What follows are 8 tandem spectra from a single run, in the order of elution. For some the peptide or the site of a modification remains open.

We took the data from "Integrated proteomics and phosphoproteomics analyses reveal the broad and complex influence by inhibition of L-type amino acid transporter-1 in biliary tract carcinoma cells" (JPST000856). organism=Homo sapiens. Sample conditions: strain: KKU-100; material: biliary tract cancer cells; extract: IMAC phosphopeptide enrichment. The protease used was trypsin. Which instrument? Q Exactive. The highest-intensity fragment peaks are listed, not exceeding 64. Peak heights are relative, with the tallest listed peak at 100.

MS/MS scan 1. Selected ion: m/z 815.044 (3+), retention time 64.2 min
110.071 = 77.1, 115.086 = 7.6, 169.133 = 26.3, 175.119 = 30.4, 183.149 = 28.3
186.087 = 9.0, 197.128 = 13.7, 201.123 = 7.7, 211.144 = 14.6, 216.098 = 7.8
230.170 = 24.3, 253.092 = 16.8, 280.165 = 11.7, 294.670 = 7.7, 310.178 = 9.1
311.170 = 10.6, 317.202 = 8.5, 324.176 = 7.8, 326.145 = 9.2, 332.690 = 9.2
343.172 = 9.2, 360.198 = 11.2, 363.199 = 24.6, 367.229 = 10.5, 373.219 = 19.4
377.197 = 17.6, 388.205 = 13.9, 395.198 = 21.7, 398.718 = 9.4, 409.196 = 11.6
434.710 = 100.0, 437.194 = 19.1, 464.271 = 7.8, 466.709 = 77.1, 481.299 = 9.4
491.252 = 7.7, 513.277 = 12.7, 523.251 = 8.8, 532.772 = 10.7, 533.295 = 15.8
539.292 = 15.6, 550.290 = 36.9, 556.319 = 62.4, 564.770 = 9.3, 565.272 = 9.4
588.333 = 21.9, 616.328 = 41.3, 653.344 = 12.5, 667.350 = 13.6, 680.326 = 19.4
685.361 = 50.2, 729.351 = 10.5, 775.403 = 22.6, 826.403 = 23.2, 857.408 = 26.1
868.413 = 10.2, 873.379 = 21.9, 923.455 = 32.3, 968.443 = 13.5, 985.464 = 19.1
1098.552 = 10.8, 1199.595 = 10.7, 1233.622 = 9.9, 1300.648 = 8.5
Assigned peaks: y1 +R (175.119), y3 +GQ (360.198), y5 +PV (556.319), y6 +E (685.361), y8 +GD (857.408), y9 +Q (985.464), y10 +I (1098.552), y11 +T (1199.595), y12 +T (1300.648), b1 +[+229.1629]-S (317.202), b2 +F (464.271), y3-NH3 (343.172), y5-NH3 (539.292), y6-H2O (667.350), y9-NH3 (968.443), b3-H3PO4 (533.295), b4-H3PO4 (680.326), b5-H3PO4(2+) (409.196), b6-H3PO4(2+) (466.709), b7-H3PO4(2+) (523.251), internal PV-CO (169.133), internal QG (186.087), internal PV (197.128), internal HD (253.092), immonium H (110.071), intact tag (230.170)
What it could be:
- [+229.1629]-SFS[+79.9663]M[+15.9949]HDLTTIQGDEPVGQR | 0.99

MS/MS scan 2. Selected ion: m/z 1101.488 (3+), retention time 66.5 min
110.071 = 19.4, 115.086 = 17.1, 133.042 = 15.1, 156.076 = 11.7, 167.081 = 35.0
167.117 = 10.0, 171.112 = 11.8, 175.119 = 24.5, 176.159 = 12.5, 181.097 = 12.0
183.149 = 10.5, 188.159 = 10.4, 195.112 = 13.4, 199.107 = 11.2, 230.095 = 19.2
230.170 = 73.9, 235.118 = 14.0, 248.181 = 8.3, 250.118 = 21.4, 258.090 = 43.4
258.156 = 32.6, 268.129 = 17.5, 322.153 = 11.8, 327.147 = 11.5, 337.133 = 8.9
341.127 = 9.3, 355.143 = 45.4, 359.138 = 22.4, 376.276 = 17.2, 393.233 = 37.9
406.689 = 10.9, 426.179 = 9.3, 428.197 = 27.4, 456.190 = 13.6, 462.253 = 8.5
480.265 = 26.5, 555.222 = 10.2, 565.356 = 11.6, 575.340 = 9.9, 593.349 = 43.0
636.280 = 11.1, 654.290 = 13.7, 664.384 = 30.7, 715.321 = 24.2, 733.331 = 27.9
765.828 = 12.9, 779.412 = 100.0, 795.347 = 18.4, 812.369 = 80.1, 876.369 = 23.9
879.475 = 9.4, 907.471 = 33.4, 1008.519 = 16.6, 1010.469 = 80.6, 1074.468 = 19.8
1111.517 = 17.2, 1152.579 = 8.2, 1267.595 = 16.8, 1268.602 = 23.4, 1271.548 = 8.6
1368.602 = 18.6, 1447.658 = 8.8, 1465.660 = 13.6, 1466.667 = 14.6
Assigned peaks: y1 +R (175.119), y2 +M[+15.9949] (322.153), y7 (876.369), y9 +PT (1074.468), b1 +[+229.1629]-Y (393.233), b2 +S (480.265), b3 +L (593.349), b4 +A (664.384), b5 +D (779.412), b6 +Q (907.471), b7 +T (1008.519), b9 +SG (1152.579), b10 +D (1267.595), y2-CH4SO (258.156), y6-CH4SO (715.321), y7-CH4SO (812.369), y9-CH4SO (1010.469), b2-H2O (462.253), b3-H2O (575.340), b12-NH3 (1465.660), a3 (565.356), a6 (879.475), internal PPC[+57.0215] (355.143), internal PPC[+57.0215]A (426.179), internal TPPC[+57.0215] (456.190), internal PPC[+57.0215]AE (555.222), immonium C(cam) (133.042), intact tag (230.170), b10+i (1268.602), b12-NH3+i (1466.667)
What it could be:
- [+229.1629]-YSLADQTSGDQSPLPPC[+57.0215]T[+79.9663]PTPPC[+57.0215]AEM[+15.9949]R selected as M+1 | 0.85
- [+229.1629]-YSLADQTSGDQS[+79.9663]PLPPC[+57.0215]TPTPPC[+57.0215]AEM[+15.9949]R selected as M+1 | 0.05
- [+229.1629]-YSLADQTSGDQ[+0.9840]S[+79.9663]PLPPC[+57.0215]TPTPPC[+57.0215]AEM[+15.9949]R | 0.05

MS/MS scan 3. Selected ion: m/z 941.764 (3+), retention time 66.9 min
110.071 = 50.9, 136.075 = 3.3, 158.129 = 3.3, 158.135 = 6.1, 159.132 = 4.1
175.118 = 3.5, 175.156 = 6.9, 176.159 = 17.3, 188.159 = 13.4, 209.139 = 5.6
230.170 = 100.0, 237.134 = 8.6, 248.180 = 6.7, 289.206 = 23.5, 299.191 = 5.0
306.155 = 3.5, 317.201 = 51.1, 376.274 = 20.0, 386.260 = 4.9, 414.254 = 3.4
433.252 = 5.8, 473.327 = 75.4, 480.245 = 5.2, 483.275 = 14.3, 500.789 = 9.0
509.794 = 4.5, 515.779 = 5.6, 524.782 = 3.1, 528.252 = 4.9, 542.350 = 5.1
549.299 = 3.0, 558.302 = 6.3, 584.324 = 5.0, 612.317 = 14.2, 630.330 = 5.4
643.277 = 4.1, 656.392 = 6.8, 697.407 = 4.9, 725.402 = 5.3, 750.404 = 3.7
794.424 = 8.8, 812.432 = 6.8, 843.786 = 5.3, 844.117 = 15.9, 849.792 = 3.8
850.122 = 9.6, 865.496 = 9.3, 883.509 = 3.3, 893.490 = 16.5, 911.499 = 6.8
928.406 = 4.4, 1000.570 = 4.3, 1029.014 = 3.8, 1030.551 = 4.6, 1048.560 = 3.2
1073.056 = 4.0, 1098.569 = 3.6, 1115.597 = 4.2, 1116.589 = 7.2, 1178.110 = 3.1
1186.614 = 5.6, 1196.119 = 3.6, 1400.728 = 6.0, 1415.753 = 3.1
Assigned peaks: y1 +K[+229.1629] (376.274), y2 +P (473.327), b1 +[+229.1629]-S (317.201), b2 +P (414.254), y3-H3PO4 (542.350), y4-H3PO4 (656.392), y7-H3PO4 (1000.570), y7-H3PO4(2+) (500.789), y8-H3PO4 (1115.597), y8-H3PO4(2+) (558.302), y11-H3PO4 (1400.728), y12-H3PO4(2+) (750.404), b3-H3PO4 (483.275), b4-H3PO4 (612.317), b5-H3PO4 (725.402), a1 (289.206), a2 (386.260), internal VH-CO (209.139), internal VH (237.134), immonium H (110.071), intact tag (230.170)
What it could be:
- [+229.1629]-SPS[+79.9663]EIS[+79.9663]VHVGIDDTSRNS[+79.9663]PK[+229.1629] | 0.40
- another sequence or form | 0.60

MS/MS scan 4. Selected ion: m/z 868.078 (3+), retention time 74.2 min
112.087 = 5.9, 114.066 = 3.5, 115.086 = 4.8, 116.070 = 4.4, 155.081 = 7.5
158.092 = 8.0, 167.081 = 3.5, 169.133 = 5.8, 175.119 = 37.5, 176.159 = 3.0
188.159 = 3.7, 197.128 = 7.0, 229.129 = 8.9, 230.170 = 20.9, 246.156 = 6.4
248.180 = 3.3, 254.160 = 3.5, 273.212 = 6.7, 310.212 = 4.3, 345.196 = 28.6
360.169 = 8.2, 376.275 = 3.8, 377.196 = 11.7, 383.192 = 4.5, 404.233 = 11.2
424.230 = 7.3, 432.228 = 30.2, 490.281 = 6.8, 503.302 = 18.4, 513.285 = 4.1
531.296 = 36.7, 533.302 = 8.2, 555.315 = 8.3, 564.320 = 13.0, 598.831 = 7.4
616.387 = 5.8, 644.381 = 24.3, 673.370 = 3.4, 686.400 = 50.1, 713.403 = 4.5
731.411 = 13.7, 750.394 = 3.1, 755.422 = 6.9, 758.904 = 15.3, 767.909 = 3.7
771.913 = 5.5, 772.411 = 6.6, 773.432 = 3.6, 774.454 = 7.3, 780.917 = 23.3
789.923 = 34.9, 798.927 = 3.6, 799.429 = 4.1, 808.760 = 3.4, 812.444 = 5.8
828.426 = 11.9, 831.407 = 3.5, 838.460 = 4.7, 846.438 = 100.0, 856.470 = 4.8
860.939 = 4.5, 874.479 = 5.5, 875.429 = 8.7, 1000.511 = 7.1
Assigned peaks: y1 +R (175.119), y2 +A (246.156), y3 +M (377.196), y4 +I (490.281), y6 +PV (686.400), y7 +S (773.432), y8 +T (874.479), y10(2+) +PR (564.320), b1 +[+229.1629]-N[+0.9840] (345.196), b2 +S (432.228), b3 +V (531.296), b4 +L (644.381), y1-NH3 (158.092), y2-NH3 (229.129), y3-NH3 (360.169), y7-H2O (755.422), y8-H2O (856.470), y10-H2O(2+) (555.315), y11-H3PO4(2+) (598.831), y15-H3PO4(2+) (789.923), b3-H2O (513.285), b5-H3PO4 (713.403), b6-H3PO4 (828.426), a2 (404.233), a3 (503.302), a4 (616.387), internal PG (155.081), internal PV-CO (169.133), internal PV (197.128), internal PR (254.160), internal PVI (310.212), internal DPGL (383.192), immonium R-NH3 (112.087), intact tag (230.170)
What it could be:
- [+229.1629]-N[+0.9840]SVLS[+79.9663]DPGLDS[+79.9663]PRTSPVIMAR | 0.90

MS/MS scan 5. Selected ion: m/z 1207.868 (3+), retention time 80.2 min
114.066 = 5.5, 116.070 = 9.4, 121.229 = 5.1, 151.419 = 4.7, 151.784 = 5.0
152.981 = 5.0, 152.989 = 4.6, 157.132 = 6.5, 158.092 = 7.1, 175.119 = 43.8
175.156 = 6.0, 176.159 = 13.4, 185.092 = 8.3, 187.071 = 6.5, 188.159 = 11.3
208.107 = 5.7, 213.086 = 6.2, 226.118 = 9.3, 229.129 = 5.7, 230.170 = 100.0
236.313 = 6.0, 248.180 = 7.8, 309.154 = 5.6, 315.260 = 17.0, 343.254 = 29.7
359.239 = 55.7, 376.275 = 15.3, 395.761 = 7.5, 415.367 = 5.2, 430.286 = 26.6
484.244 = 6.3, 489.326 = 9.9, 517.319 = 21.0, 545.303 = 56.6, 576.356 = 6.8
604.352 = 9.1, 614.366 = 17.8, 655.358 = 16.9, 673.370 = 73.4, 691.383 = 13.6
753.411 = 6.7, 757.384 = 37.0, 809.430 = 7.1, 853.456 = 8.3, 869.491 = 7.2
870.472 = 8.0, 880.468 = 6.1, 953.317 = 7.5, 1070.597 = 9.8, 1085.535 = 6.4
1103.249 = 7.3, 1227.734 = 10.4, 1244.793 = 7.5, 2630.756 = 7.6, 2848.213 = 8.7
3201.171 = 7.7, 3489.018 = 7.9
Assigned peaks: y1 +R (175.119), y3 +LA (359.239), y5 +AD (545.303), y7 +PD (757.384), y8 +L (870.472), y9 +K[+229.1629] (1227.734), y9(2+) (614.366), y11(2+) +YD (753.411), y13(2+) +AE (853.456), b1 +[+229.1629]-L (343.254), b2 +S (430.286), b3 +S (517.319), b4 +S (604.352), b5 +S (691.383), y1-NH3 (158.092), y2-NH3 (229.129), b5-H2O (673.370), b22-NH3 (2848.213), a1 (315.260), a3 (489.326), a4 (576.356), internal SP (185.092), internal DA (187.071), internal PD (213.086), internal PGA (226.118), intact tag (230.170)
What it could be:
- [+229.1629]-LSSSSPGAT[+79.9663]VS[+79.9663]PS[+79.9663]SSDAEYDK[+229.1629]LPDADLAR | 0.15
- [+229.1629]-LSSSSPGAT[+79.9663]VS[+79.9663]PSSS[+79.9663]DAEYDK[+229.1629]LPDADLAR | 0.15
- [+229.1629]-LSSSSPGAT[+79.9663]VS[+79.9663]PSS[+79.9663]SDAEYDK[+229.1629]LPDADLAR | 0.15
- another sequence or form | 0.55

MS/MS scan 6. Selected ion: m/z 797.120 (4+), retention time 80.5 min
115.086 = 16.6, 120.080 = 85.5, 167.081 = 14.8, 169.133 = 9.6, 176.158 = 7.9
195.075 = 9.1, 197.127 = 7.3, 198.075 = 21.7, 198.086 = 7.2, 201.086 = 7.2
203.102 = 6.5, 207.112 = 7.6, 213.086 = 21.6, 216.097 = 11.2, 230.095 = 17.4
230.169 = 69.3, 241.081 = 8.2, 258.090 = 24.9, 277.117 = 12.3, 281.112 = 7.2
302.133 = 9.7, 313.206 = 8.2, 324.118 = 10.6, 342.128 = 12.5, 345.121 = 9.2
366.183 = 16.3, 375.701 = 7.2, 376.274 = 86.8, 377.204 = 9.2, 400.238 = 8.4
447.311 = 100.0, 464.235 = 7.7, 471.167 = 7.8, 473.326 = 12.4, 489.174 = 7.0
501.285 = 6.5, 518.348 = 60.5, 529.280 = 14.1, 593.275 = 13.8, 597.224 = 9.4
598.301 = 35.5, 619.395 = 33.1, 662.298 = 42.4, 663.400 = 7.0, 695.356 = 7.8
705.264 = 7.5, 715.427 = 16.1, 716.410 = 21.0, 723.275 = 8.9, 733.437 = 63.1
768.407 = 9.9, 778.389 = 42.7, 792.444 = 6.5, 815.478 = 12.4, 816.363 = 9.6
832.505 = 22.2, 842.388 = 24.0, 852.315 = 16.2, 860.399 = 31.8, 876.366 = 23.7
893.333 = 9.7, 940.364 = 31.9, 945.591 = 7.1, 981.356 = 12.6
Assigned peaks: y1 +K[+229.1629] (376.274), y2 +A (447.311), y3 +A (518.348), y4 +T (619.395), y5 +N (733.437), y6 +V (832.505), y7 +L (945.591), b1 +[+229.1629]-M[+15.9949] (377.204), b2 +S (464.235), b3 +E (593.275), y5-H2O (715.427), y5-NH3 (716.410), y6-NH3 (815.478), b2-CH4SO (400.238), b3-CH4SO (529.280), b4-H3PO4 (662.298), b6-H3PO4 (860.399), b6-H2O (940.364), internal NT-H2O (198.086), internal EA (201.086), internal NT (216.097), internal PC[+57.0215]-CO (230.095), internal PC[+57.0215] (258.090), internal FE (277.117), internal TEA (302.133), internal PC[+57.0215]S (345.121), internal PC[+57.0215]SGS (489.174), immonium F (120.080), intact tag (230.169)
What it could be:
- [+229.1629]-M[+15.9949]SES[+79.9663]PTPC[+57.0215]SGSSFEETEALVNTAAK[+229.1629] selected as M+1 | 0.95

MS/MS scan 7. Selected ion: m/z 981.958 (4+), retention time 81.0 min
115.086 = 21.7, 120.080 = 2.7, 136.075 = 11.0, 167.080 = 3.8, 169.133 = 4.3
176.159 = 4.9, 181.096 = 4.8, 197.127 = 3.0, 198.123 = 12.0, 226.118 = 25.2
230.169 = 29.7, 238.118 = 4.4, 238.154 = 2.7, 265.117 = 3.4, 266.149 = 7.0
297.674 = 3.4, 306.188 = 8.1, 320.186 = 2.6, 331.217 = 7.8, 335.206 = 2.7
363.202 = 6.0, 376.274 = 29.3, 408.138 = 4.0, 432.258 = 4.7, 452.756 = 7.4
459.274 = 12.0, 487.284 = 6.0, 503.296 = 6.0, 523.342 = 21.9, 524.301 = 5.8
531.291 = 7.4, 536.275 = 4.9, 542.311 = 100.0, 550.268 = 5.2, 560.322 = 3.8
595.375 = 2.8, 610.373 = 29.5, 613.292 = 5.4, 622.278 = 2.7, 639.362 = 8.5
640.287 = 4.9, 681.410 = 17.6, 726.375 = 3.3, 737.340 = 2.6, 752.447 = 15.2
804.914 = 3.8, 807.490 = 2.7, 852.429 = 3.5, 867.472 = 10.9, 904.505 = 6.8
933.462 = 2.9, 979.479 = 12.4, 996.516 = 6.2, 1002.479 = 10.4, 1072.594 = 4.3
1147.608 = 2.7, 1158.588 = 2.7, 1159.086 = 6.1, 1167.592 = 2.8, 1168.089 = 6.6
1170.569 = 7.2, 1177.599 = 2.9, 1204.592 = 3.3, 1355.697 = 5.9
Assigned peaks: y1 +K[+229.1629] (376.274), y2 +F (523.342), y3 +S (610.373), y4 +A (681.410), y5 +A (752.447), y6 +D (867.472), y7 +E (996.516), y10 +PVY (1355.697), b1 +[+229.1629]-T (331.217), b2 +Q (459.274), b3 +T[+79.9663] (640.287), b4 +P (737.340), b6 +PV (933.462), y19-H3PO4(2+) (1167.592), b3-H3PO4 (542.311), b3-H2O (622.278), b4-H3PO4 (639.362), b7-H3PO4 (1002.479), b9-H3PO4 (1170.569), internal PV-CO (169.133), internal PV (197.127), internal PQ-CO (198.123), internal PQ (226.118), internal PAP (266.149), internal YED (408.138), internal PTEER (613.292), internal PTEERL (726.375), immonium F (120.080), immonium Y (136.075), intact tag (230.169), y19-H3PO4(2+)+i (1168.089)
What it could be:
- [+229.1629]-TQT[+79.9663]PPVS[+79.9663]PAPQPTEERLPSS[+79.9663]PVYEDAASFK[+229.1629] | 0.75
- [+229.1629]-TQT[+79.9663]PPVS[+79.9663]PAPQPTEERLPS[+79.9663]SPVYEDAASFK[+229.1629] | 0.15
- [+229.1629]-TQT[+79.9663]PPVS[+79.9663]PAPQPT[+79.9663]EERLPSSPVYEDAASFK[+229.1629] | 0.10

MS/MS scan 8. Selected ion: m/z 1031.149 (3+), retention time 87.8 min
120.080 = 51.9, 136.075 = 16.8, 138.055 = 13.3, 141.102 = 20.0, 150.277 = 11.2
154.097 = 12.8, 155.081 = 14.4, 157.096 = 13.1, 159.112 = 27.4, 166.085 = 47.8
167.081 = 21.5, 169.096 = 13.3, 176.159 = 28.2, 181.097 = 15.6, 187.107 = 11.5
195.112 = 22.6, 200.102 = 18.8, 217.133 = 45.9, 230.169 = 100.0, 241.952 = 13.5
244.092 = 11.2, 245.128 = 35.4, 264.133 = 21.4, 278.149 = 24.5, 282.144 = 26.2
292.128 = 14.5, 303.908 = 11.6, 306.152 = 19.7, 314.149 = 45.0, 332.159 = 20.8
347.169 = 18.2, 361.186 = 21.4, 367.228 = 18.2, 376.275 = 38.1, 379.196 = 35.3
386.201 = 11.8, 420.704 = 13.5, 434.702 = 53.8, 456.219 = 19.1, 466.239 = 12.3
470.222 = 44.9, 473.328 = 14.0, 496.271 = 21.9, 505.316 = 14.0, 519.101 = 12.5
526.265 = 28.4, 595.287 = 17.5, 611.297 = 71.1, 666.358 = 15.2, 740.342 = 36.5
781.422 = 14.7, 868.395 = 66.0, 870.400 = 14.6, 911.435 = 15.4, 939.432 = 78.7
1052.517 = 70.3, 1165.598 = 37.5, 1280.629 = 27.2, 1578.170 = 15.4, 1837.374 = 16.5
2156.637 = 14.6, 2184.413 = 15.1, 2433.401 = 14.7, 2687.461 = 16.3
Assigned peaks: y1 +F (166.085), b1 +[+229.1629]-H (367.228), b2 +E (496.271), b3 +D (611.297), b3(2+) (306.152), b4 +E (740.342), b5 +Q (868.395), b5(2+) (434.702), b6 +A (939.432), b6(2+) (470.222), b7 +L (1052.517), b8 +L (1165.598), b9 +D (1280.629), y3-H2O (347.169), a6 (911.435), internal PFS-H2O (314.149), internal PFS (332.159), internal SVQA (386.201), immonium F (120.080), intact tag (230.169)
What it could be:
- [+229.1629]-HEDEQALLDQNSQTPPPS[+79.9663]PFSVQAF | 0.40
- [+229.1629]-HEDEQALLDQNSQT[+79.9663]PPPSPFSVQAF | 0.40
- [+229.1629]-HEDEQALLDQNS[+79.9663]QTPPPSPFSVQAF | 0.05
- [+229.1629]-HEDEQALLDQNSQTPPPSPFS[+79.9663]VQAF | 0.05